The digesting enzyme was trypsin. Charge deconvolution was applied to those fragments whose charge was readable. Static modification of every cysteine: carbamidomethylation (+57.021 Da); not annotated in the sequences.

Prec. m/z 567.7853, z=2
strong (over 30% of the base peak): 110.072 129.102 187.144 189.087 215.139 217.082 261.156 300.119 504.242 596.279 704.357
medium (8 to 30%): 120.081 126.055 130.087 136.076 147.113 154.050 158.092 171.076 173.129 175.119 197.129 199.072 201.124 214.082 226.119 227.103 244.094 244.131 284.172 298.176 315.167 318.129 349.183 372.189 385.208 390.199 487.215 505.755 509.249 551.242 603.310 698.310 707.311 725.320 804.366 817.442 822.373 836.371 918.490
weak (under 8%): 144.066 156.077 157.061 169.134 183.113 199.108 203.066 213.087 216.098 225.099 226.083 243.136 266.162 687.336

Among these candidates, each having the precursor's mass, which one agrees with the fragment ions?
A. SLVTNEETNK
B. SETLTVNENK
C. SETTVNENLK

The answer is B. b and y ion matches: 3 for A, 10 for B and 5 for C.

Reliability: almost certain
Assigned peaks: [(129.102, "y(1)-H2O+"), (130.087, "y(1)-NH3+"), (147.113, "y(1)+"), (173.129, "int(TV-CO)"), (183.113, "int(TV-H2O)"), (187.144, "int(TL-CO)"), (189.087, "a(2)+"), (197.129, "int(TL-H2O)"), (199.072, "b(2)-H2O+"), (201.124, "int(TV)"), (215.139, "int(TL)"), (216.098, "int(NE-CO)"), (217.082, "b(2)+"), (226.083, "int(NE-H2O)"), (244.094, "int(NE)"), (244.131, "y(2)-NH3+"), (261.156, "y(2)+"), (300.119, "b(3)-H2O+"), (315.167, "int(TVN)"), (318.129, "b(3)+"), (372.189, "y(3)-H2O+"), (390.199, "y(3)+"), (487.215, "y(4)-NH3+"), (504.242, "y(4)+"), (603.310, "y(5)+"), (687.336, "y(6)-NH3+"), (704.357, "y(6)+"), (817.442, "y(7)+"), (918.490, "y(8)+")]